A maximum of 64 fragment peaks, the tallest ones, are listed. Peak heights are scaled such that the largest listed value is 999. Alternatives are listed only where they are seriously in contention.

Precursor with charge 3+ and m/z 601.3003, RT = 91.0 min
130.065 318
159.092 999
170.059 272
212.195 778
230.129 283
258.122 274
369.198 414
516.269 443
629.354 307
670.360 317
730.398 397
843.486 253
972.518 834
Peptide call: WAQESDIELTLFHGR
Match confidence: very high
Mods: none
Calculated mass: 1800.8795 Da
Matched intensity: 71%
Bonds covered: 7 of 14
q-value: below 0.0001
Neutral mass: 1800.879 Da
Explained peaks: imm W at 159.09 | y8 at 972.52 | y4 at 516.27 | y3 at 369.20 | y6 at 730.40 | y5 at 629.35 | a2 at 230.13 | b2 at 258.12 | y7 at 843.49

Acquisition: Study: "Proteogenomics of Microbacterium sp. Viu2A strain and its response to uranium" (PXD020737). The sample was sourced from Microbacterium sp. The sample: strain: Viu2A. The enzyme used for digestion was trypsin. The measurements were made on Q Exactive HF.